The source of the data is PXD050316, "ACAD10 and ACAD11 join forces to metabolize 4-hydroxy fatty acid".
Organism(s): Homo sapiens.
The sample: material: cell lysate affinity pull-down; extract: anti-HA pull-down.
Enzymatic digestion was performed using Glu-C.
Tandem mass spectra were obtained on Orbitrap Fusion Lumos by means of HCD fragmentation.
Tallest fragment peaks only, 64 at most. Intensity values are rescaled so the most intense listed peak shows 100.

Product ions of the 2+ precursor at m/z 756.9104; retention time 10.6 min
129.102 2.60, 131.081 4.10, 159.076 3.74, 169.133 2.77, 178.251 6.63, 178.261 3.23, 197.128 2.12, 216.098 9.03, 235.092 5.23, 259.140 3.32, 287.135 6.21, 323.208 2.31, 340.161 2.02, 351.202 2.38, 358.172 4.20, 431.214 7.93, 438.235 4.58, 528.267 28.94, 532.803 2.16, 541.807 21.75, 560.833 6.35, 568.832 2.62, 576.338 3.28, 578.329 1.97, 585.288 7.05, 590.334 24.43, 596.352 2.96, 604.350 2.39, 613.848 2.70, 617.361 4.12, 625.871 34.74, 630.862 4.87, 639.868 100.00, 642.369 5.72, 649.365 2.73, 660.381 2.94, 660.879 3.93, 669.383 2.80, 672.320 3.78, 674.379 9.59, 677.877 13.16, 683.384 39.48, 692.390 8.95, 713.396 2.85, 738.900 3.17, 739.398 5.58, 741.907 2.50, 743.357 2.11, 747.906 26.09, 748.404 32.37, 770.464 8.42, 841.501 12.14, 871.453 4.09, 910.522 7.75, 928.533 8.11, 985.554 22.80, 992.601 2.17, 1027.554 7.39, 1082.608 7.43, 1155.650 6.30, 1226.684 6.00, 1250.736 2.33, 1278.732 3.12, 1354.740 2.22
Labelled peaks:
235.092  y2 +SE
431.214  y4 +PV
528.267  y5 +P
585.288  y6 +G
672.320  y7 +S
743.357  y8 +A
871.453  y9 +K
1027.554  y10 +R
1155.650  y11 +K
578.329  y11^2
1226.684  y12 +A
613.848  y12^2
649.365  y13^2 +A
1354.740  y14 +G
677.877  y14^2
713.396  y15^2 +A
159.076  b2 +SA
216.098  b3 +G
287.135  b4 +A
358.172  b5 +A
642.369  b7 +KR
770.464  b8 +K
841.501  b9 +A
928.533  b10 +S
985.554  b11 +G
1082.608  b12 +P
541.807  b12^2
590.334  b13^2 +P
1278.732  b14 +V
639.868  b14^2
683.384  b15^2 +S
340.161  b5-H2O
910.522  b10-H2O
532.803  b12-H2O^2
630.862  b14-H2O^2
674.379  b15-H2O^2
131.081  a2
259.140  a4
1250.736  a14
747.906  precursor-H2O^2
748.404  precursor-NH3^2
169.133  int PV-CO
197.128  int PV
351.202  int GPPV
Peptide call: SAGAAKRKASGPPVSE
Estimated confidence: very high
Precursor error: +0.4 ppm
Backbone bonds with an ion: 15 of 15
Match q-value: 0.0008
Protein: Histone H1.4 (H1-4, P10412)
Protein positions: 27-42
Taxon: Homo sapiens
Termini: one end was not made by the enzyme
Order taken from the database: none